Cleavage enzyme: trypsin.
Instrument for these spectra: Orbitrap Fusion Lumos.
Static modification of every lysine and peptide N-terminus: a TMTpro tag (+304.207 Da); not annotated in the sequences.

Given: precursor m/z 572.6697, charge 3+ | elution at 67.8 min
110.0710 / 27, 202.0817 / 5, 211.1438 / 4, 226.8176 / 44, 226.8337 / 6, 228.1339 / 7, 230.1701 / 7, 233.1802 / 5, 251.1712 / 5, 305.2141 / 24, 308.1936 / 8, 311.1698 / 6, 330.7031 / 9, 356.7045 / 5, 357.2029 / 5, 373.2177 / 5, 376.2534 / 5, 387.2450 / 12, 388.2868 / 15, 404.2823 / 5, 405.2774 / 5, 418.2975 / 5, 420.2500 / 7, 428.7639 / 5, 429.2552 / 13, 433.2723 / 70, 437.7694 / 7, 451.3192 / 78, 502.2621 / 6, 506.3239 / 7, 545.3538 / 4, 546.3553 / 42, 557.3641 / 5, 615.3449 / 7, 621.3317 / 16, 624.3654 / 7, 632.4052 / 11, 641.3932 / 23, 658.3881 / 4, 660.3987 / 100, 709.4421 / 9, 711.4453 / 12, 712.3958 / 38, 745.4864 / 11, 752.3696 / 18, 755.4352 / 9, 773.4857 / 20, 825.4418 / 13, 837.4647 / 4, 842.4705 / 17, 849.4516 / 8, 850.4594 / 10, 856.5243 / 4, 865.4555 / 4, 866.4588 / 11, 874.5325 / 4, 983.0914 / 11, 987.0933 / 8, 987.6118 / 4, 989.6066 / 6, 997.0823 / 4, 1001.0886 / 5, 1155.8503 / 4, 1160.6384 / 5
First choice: QLNLTSNW[Trp->Kynurenin]K
Match confidence: probable, 90%
Chemical formula: C64[13C]14H128N16[15N]4O22 | Theoretical neutral mass: 1714.9863 Da | Mass error: +0.6 ppm | Explained intensity: 52% | Bond coverage: 8 of 8 | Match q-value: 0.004 | Taxon: Bdellovibrio bacteriovorus | Precursor neutral mass: 1714.987 Da
Peak labels:
202.0817	internal SN
228.1339	internal LN
305.2141	tag ion
405.2774	a1
433.2723	b1
451.3192	y1
546.3553	b2
624.3654	y2-17
632.4052	a3
641.3932	y2
660.3987	b3
745.4864	a4
755.4352	y3
773.4857	b4
825.4418	y4-17
842.4705	y4
856.5243	b5-18
874.5325	b5